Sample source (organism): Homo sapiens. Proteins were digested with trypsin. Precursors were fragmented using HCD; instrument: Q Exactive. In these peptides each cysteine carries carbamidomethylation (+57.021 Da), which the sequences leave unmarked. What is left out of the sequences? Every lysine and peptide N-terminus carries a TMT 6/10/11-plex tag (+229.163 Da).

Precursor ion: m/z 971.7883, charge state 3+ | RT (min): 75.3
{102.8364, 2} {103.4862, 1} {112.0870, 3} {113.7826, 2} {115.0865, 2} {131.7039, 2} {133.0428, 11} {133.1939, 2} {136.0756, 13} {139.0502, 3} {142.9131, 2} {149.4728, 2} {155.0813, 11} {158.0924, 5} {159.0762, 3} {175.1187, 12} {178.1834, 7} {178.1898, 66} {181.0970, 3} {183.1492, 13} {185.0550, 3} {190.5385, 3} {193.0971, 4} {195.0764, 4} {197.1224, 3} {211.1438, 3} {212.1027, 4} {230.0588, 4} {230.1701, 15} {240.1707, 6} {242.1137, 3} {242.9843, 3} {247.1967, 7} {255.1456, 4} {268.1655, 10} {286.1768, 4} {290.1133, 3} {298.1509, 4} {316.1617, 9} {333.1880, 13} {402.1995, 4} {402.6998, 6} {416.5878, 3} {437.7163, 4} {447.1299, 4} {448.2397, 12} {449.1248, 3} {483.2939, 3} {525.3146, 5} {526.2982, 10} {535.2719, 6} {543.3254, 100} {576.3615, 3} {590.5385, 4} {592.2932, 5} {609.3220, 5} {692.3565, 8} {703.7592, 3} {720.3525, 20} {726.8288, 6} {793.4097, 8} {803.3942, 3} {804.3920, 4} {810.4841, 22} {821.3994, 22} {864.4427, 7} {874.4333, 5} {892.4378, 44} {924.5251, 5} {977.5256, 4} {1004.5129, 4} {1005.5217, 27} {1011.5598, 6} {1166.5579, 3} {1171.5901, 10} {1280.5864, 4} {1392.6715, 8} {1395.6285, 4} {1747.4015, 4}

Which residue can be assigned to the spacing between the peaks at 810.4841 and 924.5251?
The gap equals 114.0410 and corresponds to asparagine (N), which has a residue mass of 114.0429.

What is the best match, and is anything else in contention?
{"W[Dioxidation]SGQTAICDNGAGYCSNPGIPIGTR": 0.90}

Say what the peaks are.
ion	m/z
y1	175.1187
y3	333.1880
y5	543.3254
y8	810.4841
y9	924.5251
y10	1011.5598
y11	1171.5901
b1	448.2397
b2	535.2719
b3	592.2932
b4	720.3525
b5	821.3994
b6	892.4378
b7	1005.5217
b9	1280.5864
y1-NH3	158.0924
y3-NH3	316.1617
y5-H2O	525.3146
y5-NH3	526.2982
b5-H2O	803.3942
b6-H2O	874.4333
a4	692.3565
a5	793.4097
a6	864.4427
a7	977.5256
internal PG	155.0813
internal GT	159.0762
internal IP-CO	183.1492
internal IP	211.1438
internal NP	212.1027
internal PGI	268.1655
internal TAI	286.1768
internal CDNG	447.1299
imm R-NH3	112.0870
imm C(cam)	133.0428
imm Y	136.0756
cleaved tag	230.1701

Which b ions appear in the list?
b1, b2, b3, b4, b5, b6, b7 and b9.